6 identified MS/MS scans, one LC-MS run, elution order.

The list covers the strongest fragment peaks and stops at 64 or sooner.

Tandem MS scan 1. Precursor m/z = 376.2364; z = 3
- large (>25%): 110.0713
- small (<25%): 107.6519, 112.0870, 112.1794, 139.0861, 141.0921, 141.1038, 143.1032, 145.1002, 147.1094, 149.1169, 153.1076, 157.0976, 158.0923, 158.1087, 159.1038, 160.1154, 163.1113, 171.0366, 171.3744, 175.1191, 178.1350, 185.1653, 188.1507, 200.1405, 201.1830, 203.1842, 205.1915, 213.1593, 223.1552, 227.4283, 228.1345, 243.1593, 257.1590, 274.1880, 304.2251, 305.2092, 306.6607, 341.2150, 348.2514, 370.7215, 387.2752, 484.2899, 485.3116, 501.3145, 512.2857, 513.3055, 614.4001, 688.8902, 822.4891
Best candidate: (itraq8)-AHINLVR
Assignment confidence: firm, 98%
Matched intensity: 65%; Stretches of unproven order: A1-H2
Ions assigned: 110.0713 is Imm-H, 501.3145 is y4, 175.1191 is y1, 614.4001 is y5, 348.2514 is a1, 228.1345 is internal IN, 257.1590 is b2++, 513.3055 is b2, 200.1405 is internal IN-CO, 370.7215 is b4++, 484.2899 is y4-NH3, 485.3116 is a2, 158.0923 is y1-NH3, 274.1880 is y2, 387.2752 is y3, 185.1653 is internal LV-CO, 213.1593 is internal LV, 112.0870 is Imm-R-NH3

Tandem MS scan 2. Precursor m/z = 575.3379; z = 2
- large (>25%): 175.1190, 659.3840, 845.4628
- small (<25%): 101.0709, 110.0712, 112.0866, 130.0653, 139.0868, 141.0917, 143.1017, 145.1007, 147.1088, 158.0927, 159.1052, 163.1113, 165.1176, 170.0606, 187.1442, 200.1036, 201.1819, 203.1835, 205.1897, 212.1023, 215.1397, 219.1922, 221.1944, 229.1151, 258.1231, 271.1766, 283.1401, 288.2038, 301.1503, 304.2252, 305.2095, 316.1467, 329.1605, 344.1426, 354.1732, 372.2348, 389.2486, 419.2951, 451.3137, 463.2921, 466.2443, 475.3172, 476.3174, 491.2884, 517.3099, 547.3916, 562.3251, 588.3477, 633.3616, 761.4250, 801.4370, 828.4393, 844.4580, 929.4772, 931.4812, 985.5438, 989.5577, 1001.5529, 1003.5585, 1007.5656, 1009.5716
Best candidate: (itraq8)-WAAQTIR
Assignment confidence: firm, 99%
Matched intensity: 33%; Stretches of unproven order: none
Ions assigned: 175.1190 is y1, 659.3840 is y6, 588.3477 is y5, 562.3251 is b2, 491.2884 is b1, 633.3616 is b3, 158.0927 is y1-NH3, 761.4250 is b4, 271.1766 is y2-NH3, 101.0709 is Imm-Q, 463.2921 is a1, 517.3099 is y4, 288.2038 is y2, 389.2486 is y3, 112.0866 is Imm-R-NH3, 301.1503 is internal AQT, 283.1401 is internal AQT-H2O, 844.4580 is b5-H2O

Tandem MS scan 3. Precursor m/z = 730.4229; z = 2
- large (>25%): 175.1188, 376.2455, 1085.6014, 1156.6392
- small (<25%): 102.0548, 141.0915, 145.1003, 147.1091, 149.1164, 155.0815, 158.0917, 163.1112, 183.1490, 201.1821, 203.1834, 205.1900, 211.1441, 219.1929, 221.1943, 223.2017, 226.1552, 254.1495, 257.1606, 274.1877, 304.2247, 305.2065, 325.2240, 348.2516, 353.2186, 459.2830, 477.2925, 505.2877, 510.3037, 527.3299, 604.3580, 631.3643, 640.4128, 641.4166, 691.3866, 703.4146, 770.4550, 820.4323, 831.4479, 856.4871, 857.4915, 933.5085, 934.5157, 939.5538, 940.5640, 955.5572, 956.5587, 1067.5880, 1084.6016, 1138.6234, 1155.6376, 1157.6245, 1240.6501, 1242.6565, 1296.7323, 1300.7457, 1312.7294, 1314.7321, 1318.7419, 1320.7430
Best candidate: (itraq8)-AEVSELPGVVR
Assignment confidence: firm, 99%
Matched intensity: 38%; Stretches of unproven order: P7-V9
Ions assigned: 376.2455 is b1, 175.1188 is y1, 527.3299 is y5, 505.2877 is b2, 477.2925 is a2, 640.4128 is y6, 510.3037 is y5-NH3, 820.4323 is b5, 254.1495 is internal PGV, 856.4871 is y8, 102.0548 is Imm-E, 955.5572 is y9, 353.2186 is internal PGVV, 604.3580 is b3, 1084.6016 is y10, 257.1606 is y2-NH3, 158.0917 is y1-NH3, 933.5085 is b6, 348.2516 is a1, 274.1877 is y2, 1067.5880 is y10-NH3, 691.3866 is b4

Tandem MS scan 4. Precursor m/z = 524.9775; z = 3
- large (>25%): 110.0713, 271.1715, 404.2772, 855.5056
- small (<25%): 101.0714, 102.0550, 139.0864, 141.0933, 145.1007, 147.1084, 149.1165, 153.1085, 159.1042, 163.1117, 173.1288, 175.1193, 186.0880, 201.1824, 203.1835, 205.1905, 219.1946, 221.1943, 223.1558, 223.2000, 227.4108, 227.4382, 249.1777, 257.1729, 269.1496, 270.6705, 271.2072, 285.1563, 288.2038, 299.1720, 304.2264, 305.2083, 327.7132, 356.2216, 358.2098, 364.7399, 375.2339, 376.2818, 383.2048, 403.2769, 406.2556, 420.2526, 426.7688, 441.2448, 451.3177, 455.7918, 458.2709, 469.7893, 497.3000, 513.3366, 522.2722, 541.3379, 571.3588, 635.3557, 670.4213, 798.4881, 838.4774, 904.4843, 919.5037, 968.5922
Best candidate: (itraq8)-VHIGQVIM(ox)SIR
Assignment confidence: firm, 99%
Matched intensity: 70%; Stretches of unproven order: none
Ions assigned: 110.0713 is Imm-H, 404.2772 is b1, 271.1715 is b2++, 855.5056 is y8-CH4SO, 541.3379 is b2, 571.3588 is y5-CH4SO, 175.1193 is y1, 420.2526 is b5++, 458.2709 is y4-CH4SO, 670.4213 is y6-CH4SO, 356.2216 is b4++, 968.5922 is y9-CH4SO, 513.3366 is a2, 376.2818 is a1, 186.0880 is internal GQ, 101.0714 is Imm-Q, 919.5037 is y8, 285.1563 is internal GQV, 469.7893 is b6++, 635.3557 is y5, 375.2339 is y3, 299.1720 is internal IGQ, 327.7132 is b3++, 522.2722 is y4, 358.2098 is y3-NH3, 288.2038 is y2

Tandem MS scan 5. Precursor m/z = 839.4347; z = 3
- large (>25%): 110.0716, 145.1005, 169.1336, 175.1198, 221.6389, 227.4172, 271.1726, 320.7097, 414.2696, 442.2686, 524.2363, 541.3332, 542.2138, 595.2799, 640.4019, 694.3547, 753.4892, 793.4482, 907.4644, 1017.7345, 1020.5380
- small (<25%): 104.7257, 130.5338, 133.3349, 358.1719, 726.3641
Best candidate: (itraq8)-HVVLPVDDDSDLNVVASFDR
Assignment confidence: firm, 99%
Matched intensity: 69%; Stretches of unproven order: P5-D11, N13-V14, S17-D19
Ions assigned: 442.2686 is b1, 640.4019 is b3, 271.1726 is b2++, 175.1198 is y1, 753.4892 is b4, 694.3547 is y6, 595.2799 is y5, 320.7097 is b3++, 541.3332 is b2, 110.0716 is Imm-H, 221.6389 is b1++, 1020.5380 is y9, 907.4644 is y8, 414.2696 is a1, 524.2363 is y4

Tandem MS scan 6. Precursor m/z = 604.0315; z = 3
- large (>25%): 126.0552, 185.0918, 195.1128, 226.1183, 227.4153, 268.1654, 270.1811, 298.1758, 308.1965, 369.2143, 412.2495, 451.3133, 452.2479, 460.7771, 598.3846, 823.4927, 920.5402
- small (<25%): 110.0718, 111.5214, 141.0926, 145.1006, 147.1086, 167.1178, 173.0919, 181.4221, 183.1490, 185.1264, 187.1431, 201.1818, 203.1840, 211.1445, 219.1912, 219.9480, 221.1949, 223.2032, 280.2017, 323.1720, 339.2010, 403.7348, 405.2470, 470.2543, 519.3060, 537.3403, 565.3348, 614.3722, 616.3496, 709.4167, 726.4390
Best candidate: (ac)-AALATLPPLPPQFK(itraq8)
Assignment confidence: firm, 99%
Matched intensity: 77%; Stretches of unproven order: A1-A2, P7-L9
Ions assigned: 298.1758 is b3, 460.7771 is y5++, 185.0918 is b2, 412.2495 is y4++, 270.1811 is a3, 920.5402 is y5, 823.4927 is y4, 308.1965 is internal LPP, 598.3846 is y2, 452.2479 is b5-H2O, 451.3133 is y1, 195.1128 is internal PP, 369.2143 is b4, 226.1183 is internal PQ, 565.3348 is b6-H2O, 183.1490 is internal LP-CO, 709.4167 is y3-NH3, 726.4390 is y3, 211.1445 is internal LP, 614.3722 is y8++, 470.2543 is b5, 323.1720 is internal PPQ, 405.2470 is internal PPLP, 167.1178 is internal PP-CO, 403.7348 is y4-NH3++, 185.1264 is internal AL, 173.0919 is internal AT

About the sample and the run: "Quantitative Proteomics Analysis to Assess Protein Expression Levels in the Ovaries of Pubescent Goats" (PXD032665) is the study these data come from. Material from Capra hircus was analysed. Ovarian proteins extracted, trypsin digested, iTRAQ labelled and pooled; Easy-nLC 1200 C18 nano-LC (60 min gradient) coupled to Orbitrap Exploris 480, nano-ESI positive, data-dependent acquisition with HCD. Conditions of this sample: strain: Anhui white goat; material: ovary; itraq mix: prepubertal and pubertal ovaries. Enzyme used for proteolysis: trypsin.